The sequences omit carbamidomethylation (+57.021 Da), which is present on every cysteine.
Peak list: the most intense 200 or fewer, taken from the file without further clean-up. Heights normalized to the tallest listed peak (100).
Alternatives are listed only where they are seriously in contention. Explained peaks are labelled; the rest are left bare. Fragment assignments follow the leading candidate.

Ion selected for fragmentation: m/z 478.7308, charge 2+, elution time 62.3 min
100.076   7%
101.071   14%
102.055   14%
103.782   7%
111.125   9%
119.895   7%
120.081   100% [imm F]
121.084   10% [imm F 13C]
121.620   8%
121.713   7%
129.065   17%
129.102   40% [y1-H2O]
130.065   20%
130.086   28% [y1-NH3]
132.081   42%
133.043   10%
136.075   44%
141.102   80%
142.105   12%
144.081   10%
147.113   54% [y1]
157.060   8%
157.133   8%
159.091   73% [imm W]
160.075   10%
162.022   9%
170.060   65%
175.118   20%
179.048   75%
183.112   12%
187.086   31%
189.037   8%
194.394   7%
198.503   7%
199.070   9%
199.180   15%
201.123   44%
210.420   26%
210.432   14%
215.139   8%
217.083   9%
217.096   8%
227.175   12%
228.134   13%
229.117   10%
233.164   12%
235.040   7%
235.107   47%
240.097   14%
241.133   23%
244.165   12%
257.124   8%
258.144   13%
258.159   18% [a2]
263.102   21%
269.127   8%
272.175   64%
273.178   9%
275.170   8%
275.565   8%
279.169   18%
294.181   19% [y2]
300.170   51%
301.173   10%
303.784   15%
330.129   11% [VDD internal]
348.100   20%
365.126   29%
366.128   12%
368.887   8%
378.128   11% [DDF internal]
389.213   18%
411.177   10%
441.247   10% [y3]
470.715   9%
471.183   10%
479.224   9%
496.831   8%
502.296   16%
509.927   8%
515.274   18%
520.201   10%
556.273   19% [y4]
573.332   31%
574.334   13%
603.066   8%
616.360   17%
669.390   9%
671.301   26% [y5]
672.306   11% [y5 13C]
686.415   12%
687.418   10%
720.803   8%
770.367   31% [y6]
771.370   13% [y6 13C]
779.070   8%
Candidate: WVDDFFK
P(correct): 0.99
Mods: none
Monoisotopic mass: 955.4440 Da
Matched intensity: 25%
Bonds covered: 6 of 6
Protein match: E3 UFM1-protein ligase 1 homolog (LOC116308395, A0A6P8J4U1)
Residues: 229-235
Precursor neutral mass: 955.447 Da

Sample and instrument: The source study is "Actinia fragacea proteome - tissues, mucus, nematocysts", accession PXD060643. This sample is of Actinia fragacea origin. Conditions of this sample: material: nematocysts; extract: SDT buffer protein extract, trypsin digest. Protease: trypsin. Which instrument? Q Exactive HF.